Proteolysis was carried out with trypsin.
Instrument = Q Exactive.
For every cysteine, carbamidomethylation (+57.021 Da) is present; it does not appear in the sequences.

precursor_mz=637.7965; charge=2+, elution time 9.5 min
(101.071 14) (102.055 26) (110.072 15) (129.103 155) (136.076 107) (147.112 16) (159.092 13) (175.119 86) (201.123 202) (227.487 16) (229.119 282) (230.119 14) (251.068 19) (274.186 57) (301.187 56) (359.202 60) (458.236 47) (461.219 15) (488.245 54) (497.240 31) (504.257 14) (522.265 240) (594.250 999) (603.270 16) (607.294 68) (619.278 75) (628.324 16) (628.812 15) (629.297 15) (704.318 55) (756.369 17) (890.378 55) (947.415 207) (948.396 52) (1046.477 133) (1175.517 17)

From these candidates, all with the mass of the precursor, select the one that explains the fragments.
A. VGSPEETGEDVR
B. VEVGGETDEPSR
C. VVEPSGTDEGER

B fits best.

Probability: 99%
Fragment assignments: {"175.119": "y1 +R", "359.202": "y3 +PS", "488.245": "y4 +E", "603.270": "y5 +D", "704.318": "y6 +T", "890.378": "y8 +GE", "947.415": "y9 +G", "1046.477": "y10 +V", "1175.517": "y11 +E", "229.119": "b2 +VE", "201.123": "a2", "102.055": "immonium E"}